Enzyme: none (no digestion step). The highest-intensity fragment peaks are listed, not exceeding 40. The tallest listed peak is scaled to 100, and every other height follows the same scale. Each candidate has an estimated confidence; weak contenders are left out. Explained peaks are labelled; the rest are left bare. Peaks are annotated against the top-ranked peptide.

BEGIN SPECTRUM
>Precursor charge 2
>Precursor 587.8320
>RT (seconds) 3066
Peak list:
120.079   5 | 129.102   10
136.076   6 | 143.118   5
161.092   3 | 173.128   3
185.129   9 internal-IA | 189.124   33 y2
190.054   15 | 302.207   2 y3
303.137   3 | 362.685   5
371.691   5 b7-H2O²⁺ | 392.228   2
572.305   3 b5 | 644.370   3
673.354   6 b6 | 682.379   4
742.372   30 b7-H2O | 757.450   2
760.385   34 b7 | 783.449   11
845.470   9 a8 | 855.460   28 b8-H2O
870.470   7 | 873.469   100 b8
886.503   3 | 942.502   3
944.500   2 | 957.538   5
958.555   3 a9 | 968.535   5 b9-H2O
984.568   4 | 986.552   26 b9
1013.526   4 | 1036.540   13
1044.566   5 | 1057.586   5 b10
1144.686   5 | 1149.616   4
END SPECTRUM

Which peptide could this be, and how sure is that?
KQLSDTSIIAV (firm, 99%)